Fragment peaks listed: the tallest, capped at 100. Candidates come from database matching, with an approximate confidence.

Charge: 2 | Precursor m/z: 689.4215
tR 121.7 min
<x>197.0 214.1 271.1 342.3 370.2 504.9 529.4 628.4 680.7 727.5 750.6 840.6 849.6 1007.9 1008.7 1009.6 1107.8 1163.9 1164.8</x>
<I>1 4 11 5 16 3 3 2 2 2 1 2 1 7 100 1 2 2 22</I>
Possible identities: {"NVGVPALVVFLNK(+8)": "almost certain"}
Chemical formula: C59[13C]6H108N14[15N]2O16 | Error: +1.0 ppm | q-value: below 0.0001
Fragment matches:
197.0  b2-NH3
214.1  b2
271.1  b3
342.3  a4
370.2  b4
504.9  y9++
529.4  y4
628.4  y5
727.5  y6
750.6  b8
840.6  y7
849.6  b9
1008.7  y9
1009.6  y9 isotope
1107.8  y10
1164.8  y11

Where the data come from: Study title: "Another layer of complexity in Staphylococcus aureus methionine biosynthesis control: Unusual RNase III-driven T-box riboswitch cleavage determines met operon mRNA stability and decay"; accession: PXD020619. Source organism: Staphylococcus aureus subsp. aureus str. Newman. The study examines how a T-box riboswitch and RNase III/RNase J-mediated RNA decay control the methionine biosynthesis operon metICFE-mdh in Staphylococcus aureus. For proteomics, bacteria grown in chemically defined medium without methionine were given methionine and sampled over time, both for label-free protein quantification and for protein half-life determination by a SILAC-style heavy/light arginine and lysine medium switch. Peptides were generated by digestion with trypsin. Ions fragmented via CID. The fragment scans are low resolution (about ±0.5 m/z).